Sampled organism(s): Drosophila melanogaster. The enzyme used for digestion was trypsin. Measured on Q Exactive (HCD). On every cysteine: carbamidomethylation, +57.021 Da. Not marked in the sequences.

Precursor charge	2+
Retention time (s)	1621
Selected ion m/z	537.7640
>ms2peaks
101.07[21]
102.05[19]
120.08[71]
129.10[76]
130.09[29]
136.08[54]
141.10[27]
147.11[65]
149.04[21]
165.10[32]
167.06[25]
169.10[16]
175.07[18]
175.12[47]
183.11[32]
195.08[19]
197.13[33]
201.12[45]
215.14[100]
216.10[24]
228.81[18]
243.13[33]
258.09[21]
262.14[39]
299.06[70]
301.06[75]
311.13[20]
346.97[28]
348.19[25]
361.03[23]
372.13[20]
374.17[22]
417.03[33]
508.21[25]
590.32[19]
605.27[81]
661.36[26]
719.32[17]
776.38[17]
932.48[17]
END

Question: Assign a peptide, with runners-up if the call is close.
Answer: ELINPCNSK
How sure: high

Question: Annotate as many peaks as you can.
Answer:
ion	m/z
a1	102.05
y1-H2O	129.10
y1-NH3	130.09
y1	147.11
a2	215.14
b2	243.13
y3	348.19
internal-NPC	372.13
y4	508.21
y5	605.27
y6	719.32

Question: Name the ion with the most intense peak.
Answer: The peak at m/z 215.14 is a2: the first 2 residues (EL), charge 1+, minus CO.

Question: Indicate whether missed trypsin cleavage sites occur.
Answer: It has none.

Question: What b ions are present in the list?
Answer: b2.